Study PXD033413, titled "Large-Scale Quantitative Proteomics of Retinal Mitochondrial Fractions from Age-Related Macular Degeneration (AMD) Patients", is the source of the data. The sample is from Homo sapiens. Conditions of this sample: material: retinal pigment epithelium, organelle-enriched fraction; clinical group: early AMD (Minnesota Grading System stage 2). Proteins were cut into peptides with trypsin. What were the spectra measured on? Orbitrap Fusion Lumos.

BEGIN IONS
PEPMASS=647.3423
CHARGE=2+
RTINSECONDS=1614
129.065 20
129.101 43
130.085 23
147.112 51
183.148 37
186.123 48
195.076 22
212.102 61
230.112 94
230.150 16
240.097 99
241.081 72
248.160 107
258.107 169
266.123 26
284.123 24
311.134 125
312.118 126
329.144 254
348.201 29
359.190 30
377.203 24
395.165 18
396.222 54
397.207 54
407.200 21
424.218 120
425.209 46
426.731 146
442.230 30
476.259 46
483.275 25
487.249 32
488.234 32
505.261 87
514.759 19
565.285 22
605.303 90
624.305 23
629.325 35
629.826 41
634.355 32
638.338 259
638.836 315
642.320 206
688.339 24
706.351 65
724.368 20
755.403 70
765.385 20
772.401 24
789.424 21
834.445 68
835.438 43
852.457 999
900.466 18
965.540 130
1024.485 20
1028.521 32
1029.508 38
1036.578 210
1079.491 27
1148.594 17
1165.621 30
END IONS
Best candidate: QEALPLHQETK
P(correct): 0.99
Modified residues: none | Precursor mass error: -1.9 ppm | Explained intensity: 88% | Backbone bonds with an ion: 10 of 10 | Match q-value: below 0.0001 | From protein: Kinectin (KTN1, Q86UP2) | Position in protein: 191-201
Peak annotations: 147.112 = y_1 +K, 248.160 = y_2 +T, 377.203 = y_3 +E, 505.261 = y_4 +Q, 642.320 = y_5 +H, 755.403 = y_6 +L, 852.457 = y_7 +P, 426.731 = y_7^2+, 965.540 = y_8 +L, 483.275 = y_8^2+, 1036.578 = y_9 +A, 1165.621 = y_10 +E, 258.107 = b_2 +QE, 329.144 = b_3 +A, 442.230 = b_4 +L, 789.424 = b_7 +PLH, 129.101 = y_1-H2O, 130.085 = y_1-NH3, 230.150 = y_2-H2O, 359.190 = y_3-H2O, 487.249 = y_4-H2O, 488.234 = y_4-NH3, 624.305 = y_5-H2O, 834.445 = y_7-H2O, 835.438 = y_7-NH3, 1148.594 = y_10-NH3, 240.097 = b_2-H2O, 241.081 = b_2-NH3, 311.134 = b_3-H2O, 312.118 = b_3-NH3, 424.218 = b_4-H2O, 634.355 = b_6-H2O, 772.401 = b_7-NH3, 1028.521 = b_9-H2O, 1029.508 = b_9-NH3, 514.759 = b_9-H2O^2+, 565.285 = b_10-H2O^2+, 230.112 = a_2, 638.338 = prec-H2O^2+, 638.836 = prec-NH3^2+, 266.123 = int HQ, 348.201 = int PLH, 395.165 = int HQE, 476.259 = int PLHQ, 605.303 = int PLHQE, 706.351 = int PLHQET